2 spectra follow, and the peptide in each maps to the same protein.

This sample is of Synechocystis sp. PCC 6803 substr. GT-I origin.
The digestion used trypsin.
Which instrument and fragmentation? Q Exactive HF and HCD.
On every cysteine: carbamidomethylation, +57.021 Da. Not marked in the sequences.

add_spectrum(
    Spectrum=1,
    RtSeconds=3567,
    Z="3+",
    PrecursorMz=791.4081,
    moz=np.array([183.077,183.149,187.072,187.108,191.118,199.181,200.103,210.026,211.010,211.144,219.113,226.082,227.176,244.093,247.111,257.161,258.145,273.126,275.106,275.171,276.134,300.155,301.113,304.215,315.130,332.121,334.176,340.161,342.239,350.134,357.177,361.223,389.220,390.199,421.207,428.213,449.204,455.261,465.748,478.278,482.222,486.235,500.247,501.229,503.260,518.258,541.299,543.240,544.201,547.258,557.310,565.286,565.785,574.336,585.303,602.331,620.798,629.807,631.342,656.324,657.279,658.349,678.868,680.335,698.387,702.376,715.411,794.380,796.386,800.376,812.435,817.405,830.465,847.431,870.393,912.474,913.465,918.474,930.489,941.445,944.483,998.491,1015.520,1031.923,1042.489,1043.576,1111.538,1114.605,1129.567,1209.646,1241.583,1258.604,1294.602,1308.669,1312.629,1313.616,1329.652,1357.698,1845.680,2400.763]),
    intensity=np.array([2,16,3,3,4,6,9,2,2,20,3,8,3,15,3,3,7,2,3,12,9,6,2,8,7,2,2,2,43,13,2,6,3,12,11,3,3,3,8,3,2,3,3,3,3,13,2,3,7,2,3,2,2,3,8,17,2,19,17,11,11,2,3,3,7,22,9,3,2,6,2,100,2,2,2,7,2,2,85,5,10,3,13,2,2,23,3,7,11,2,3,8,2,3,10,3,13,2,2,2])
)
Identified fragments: {"y7": 817.405, "y8": 930.489, "y9": 1043.576, "y6": 702.376, "b6": 602.331, "y5": 631.342, "int NE": 244.093, "y4": 518.258, "b10": 1015.520, "b13": 1329.652, "y2": 275.171, "y3": 390.199, "b11": 1129.567, "b13-17": 1312.629, "b9": 944.483, "b3": 276.134, "b7": 715.411, "y8^2": 465.748, "int NE-18": 226.082, "b6-17": 585.303, "b12": 1258.604, "y8-18": 912.474, "int ANE": 315.130, "y10": 1114.605, "b7-17": 698.387, "y2-17": 258.145, "int IN(deam)A": 300.155, "y7-17": 800.376, "a4": 361.223, "int II-28": 199.181, "a2": 191.118, "y4-17": 501.229, "int DA": 187.072, "b5-17": 486.235, "b2": 219.113, "b10-17": 998.491, "b4": 389.220, "int NEAI": 428.213, "b12-17": 1241.583, "b5": 503.260, "int II": 227.176, "y2-18": 257.161, "y4-18": 500.247, "a6": 574.336, "y12": 1357.698, "int LQD": 357.177, "b8-17": 812.435, "int NDA": 301.113, "y8-17": 913.465}
Plausible peptides: {"FAGLNVLNDANEAIIN(deam)ALQDQK": "firm, 99%"}

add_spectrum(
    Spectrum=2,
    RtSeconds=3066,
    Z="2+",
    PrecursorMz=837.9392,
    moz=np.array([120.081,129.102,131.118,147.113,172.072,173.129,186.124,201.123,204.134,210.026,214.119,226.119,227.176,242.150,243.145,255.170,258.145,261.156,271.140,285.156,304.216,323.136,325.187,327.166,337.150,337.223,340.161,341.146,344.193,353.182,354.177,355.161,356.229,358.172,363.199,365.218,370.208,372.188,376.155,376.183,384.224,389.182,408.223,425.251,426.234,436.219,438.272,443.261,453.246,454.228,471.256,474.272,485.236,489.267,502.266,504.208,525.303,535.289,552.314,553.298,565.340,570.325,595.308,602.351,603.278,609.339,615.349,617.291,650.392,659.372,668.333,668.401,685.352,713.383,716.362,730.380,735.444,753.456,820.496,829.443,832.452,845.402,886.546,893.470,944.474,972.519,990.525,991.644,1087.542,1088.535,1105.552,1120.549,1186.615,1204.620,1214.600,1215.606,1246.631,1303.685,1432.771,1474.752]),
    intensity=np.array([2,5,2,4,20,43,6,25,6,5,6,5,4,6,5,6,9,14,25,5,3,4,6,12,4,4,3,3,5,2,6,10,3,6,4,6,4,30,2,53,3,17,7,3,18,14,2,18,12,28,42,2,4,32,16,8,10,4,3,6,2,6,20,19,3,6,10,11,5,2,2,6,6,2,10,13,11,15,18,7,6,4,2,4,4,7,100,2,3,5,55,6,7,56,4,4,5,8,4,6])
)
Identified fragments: {"y9": 990.525, "y11": 1204.620, "y10": 1105.552, "y4": 376.183, "a2": 173.129, "b5": 471.256, "y5": 489.267, "b4": 372.188, "b5-17": 454.228, "int GNV": 271.140, "b2": 201.123, "int GN": 172.072, "y6": 602.351, "a5": 443.261, "int PYQ": 389.182, "int PYQI": 502.266, "y3": 261.156, "int PYQIIN(deam)": 730.380, "b5-18": 453.246, "b4-17": 355.161, "int PYQII": 615.349, "b3": 258.145, "y12": 1303.685, "int DPYQ": 504.208, "b11": 1186.615, "y14": 1474.752, "y2-18": 186.124, "b4-18": 354.177, "b6-17": 553.298, "b6": 570.325, "b7": 685.352, "int QI": 242.150, "int NV": 214.119, "y4-18": 358.172, "y2": 204.134, "int LGN": 285.156, "a4": 344.193, "y3-18": 243.145, "y10-17": 1088.535, "y1-18": 129.102, "int GNVV": 370.208, "int II": 227.176, "y1": 147.113, "y8": 893.470, "y10-18": 1087.542, "b6-18": 552.314, "int LGNV": 384.224, "y7-17": 713.383}
Plausible peptides: {"SLGNVVDPYQIIN(deam)GGK": "firm, 99%"}

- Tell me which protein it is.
  Isoleucine--tRNA ligase (ileS, P73505).

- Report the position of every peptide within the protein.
  FAGLNVLNDANEAIINALQDQK (378-399), SLGNVVDPYQIINGGK (615-630).

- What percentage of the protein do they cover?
  Covered: 38 of 988 residues = 4%.